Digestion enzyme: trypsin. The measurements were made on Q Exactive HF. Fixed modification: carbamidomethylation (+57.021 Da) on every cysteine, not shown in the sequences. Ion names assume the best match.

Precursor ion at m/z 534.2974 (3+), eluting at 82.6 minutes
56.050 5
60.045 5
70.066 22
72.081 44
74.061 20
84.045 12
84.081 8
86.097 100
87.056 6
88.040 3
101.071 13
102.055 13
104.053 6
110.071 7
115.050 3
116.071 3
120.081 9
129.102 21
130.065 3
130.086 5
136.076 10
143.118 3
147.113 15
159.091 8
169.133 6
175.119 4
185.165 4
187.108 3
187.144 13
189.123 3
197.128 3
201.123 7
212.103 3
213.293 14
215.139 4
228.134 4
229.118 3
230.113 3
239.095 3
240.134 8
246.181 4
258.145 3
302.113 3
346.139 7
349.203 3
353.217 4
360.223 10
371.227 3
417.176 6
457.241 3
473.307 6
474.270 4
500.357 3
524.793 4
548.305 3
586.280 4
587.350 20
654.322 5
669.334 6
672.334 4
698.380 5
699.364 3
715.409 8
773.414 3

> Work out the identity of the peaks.
| m/z | ion |
|---|---|
| 72.081 | Imm-V |
| 74.061 | y1++ |
| 84.045 | Imm-E-H2O |
| 84.081 | Imm-K-NH3 |
| 86.097 | Imm-L/I |
| 87.056 | Imm-N |
| 88.040 | Imm-D |
| 101.071 | Imm-Q |
| 102.055 | a1 |
| 129.102 | y1-H2O |
| 130.086 | y1-NH3 |
| 147.113 | y1 |
| 159.091 | Imm-W |
| 187.144 | internal LT-CO |
| 197.128 | internal LT-H2O |
| 201.123 | internal DL-CO |
| 212.103 | internal TQ-H2O |
| 215.139 | internal LT |
| 228.134 | internal NI |
| 229.118 | internal DL |
| 230.113 | internal TQ |
| 240.134 | b2-H2O |
| 246.181 | y2 |
| 258.145 | b2 |
| 302.113 | internal WD |
| 353.217 | b3-H2O |
| 360.223 | y3 |
| 371.227 | b3 |
| 457.241 | internal LTQN |
| 473.307 | y4 |
| 587.350 | y5 |
| 654.322 | b5-H2O |
| 672.334 | b5 |
| 698.380 | y6-NH3 |
| 715.409 | y6 |

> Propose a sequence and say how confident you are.
EKIWDLTQNINVK (prob. 0.99)

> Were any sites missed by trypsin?
The chain stayed uncut after K2, which makes 1.